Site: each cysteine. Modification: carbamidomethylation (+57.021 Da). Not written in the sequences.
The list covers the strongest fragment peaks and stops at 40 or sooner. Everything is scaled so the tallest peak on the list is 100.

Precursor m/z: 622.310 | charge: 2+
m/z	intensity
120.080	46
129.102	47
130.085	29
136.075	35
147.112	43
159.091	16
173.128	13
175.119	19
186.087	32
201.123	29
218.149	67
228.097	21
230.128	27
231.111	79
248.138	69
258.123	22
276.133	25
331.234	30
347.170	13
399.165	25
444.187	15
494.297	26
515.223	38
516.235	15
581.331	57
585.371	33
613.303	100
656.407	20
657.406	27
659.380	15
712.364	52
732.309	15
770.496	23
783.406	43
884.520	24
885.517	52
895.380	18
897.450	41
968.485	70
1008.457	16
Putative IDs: {"QFANAMSYLAK": 0.99}
Chemical formula: C56H86N14O16S | Monoisotopic mass: 1242.6067 Da | Intensity explained: 70% | Bond coverage: 9 of 10 | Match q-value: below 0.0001 | From protein: Proteasome component Ecm29 N-terminal domain-containing protein (ecps-1, Q18983) | Stretches of unproven order: Q1-F2
Fragment matches: 147.112 y1, 218.149 y2, 331.234 y3, 494.297 y4, 581.331 y5, 712.364 y6, 783.406 y7, 897.450 y8, 968.485 y9, 276.133 b2, 347.170 b3, 129.102 y1-H2O, 130.085 y1-NH3, 201.123 y2-NH3, 258.123 b2-H2O, 444.187 b4-NH3, 515.223 b5-NH3, 732.309 b7-H2O, 895.380 b8-H2O, 1008.457 b9-H2O, 248.138 a2, 613.303 p-H2O++, 186.087 int AN, 120.080 immonium F, 136.075 immonium Y

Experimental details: Organism(s): Caenorhabditis elegans. Digestion was done with trypsin. How were the spectra acquired? On Orbitrap Exploris 480, using HCD.